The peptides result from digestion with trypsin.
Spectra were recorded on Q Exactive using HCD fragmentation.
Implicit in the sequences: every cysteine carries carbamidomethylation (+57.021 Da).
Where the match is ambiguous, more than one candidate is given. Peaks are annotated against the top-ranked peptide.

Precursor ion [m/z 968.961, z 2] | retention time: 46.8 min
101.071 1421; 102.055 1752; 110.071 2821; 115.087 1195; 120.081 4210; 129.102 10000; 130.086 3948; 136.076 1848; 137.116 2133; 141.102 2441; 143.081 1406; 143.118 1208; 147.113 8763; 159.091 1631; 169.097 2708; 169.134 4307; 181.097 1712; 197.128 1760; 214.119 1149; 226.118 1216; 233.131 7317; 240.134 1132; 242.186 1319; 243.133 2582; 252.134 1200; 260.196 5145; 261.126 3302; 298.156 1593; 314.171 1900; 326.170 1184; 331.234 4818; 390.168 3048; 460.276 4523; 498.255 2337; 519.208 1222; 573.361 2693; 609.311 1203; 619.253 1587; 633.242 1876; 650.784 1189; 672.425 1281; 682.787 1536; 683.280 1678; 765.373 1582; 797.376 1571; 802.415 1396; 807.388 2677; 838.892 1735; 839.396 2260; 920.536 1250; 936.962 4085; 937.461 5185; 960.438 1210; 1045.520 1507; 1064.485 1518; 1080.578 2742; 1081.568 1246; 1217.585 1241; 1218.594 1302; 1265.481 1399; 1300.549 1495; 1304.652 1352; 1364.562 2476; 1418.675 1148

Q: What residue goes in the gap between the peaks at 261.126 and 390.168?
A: The match is glutamate (E): gap 129.042, residue mass 129.043.

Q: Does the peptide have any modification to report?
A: Yes, list oxidation on M1.

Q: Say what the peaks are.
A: 102.06 imm. E, 110.07 imm. H, 120.08 imm. F, 129.10 y1-H2O, 130.09 y1-NH3, 147.11 y1, 197.13 b2-CH4SO, 233.13 a2, 242.19 y2-H2O, 243.13 internal IE, 260.20 y2, 261.13 b2, 314.17 internal IEA, 326.17 b3-CH4SO, 331.23 y3, 390.17 b3, 460.28 y4, 519.21 b4, 573.36 y5, 609.31 y10 2+, 633.24 b10 2+, 672.43 y6, 682.79 b11 2+, 765.37 y13-H2O 2+, 838.89 y14 2+, 839.40 y14 2+ M+1, 920.54 y8, 936.96 p-CH4SO 2+, 937.46 p-CH4SO 2+ M+1, 960.44 p-NH3 2+, 1080.58 y9, 1265.48 b10, 1304.65 y11, 1364.56 b11

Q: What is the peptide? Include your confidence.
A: M(+15.99)IEENSHCTFVIEALK [confident]

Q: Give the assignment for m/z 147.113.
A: The peak at m/z 147.113 is assigned to y1, which represents the last residue (K), charge 1+.

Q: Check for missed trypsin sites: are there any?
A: It has none.

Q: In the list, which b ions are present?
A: b2, b3, b4, b10 and b11.